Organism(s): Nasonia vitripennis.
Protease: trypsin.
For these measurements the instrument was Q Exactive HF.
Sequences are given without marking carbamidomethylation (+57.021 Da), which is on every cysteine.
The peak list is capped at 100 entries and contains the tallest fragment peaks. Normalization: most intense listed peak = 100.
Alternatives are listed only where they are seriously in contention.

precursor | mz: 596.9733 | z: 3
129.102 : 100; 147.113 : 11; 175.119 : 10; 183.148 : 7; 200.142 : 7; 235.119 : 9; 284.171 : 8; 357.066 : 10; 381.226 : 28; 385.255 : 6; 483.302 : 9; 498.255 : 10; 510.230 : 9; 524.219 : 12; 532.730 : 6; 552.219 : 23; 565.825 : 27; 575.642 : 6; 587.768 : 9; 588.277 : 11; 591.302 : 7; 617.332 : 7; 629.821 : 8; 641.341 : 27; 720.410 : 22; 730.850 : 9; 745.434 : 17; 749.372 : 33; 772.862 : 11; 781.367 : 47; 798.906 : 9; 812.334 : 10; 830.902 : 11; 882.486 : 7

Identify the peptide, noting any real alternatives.
KVTSDM(+15.99)QTHKNTNLR (very strong)

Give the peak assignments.
- y1, 175.119
- precursor-CH4SO+++, 575.642
- precursor-NH3+++, 591.302
- y5, 617.332
- y10++, 629.821
- y12++, 730.850
- y6, 745.434
- y13-CH4SO++, 749.372
- y13-NH3++, 772.862
- y13++, 781.367
- b14-H2O++, 798.906
- y14++, 830.902
- y7, 882.486

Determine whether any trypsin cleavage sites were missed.
2 (after K1 and K10).